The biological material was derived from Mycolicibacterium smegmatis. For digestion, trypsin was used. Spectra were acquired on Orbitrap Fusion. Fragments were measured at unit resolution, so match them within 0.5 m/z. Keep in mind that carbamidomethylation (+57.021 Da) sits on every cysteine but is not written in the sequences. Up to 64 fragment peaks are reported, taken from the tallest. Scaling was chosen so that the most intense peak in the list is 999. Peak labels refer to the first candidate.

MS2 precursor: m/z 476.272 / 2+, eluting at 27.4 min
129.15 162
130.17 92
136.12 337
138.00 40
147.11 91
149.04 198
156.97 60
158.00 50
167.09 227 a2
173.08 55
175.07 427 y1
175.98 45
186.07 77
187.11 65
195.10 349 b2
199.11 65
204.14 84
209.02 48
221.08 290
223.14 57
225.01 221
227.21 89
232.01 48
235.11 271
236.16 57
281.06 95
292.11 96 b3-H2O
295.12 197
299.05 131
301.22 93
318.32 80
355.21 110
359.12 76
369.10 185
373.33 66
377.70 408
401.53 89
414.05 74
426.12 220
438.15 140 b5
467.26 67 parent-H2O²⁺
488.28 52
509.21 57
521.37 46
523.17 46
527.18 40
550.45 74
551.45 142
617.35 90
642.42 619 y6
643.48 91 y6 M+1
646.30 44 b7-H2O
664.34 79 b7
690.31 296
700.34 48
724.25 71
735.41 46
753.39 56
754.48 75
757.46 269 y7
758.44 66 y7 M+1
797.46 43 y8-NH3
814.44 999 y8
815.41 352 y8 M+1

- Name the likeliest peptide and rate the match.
  HGDGAILIR
Confidence: 0.99

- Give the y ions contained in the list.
  y1, y6, y7 and y8.

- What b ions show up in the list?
  b2, b5 and b7.

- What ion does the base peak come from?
  It is y8 at m/z 814.44: the last 8 residues (GDGAILIR), charge 1+.

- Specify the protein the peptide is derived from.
  GntR-family transcriptional regulator (MSMEI_2120, I7FAK8), residues 70 to 78.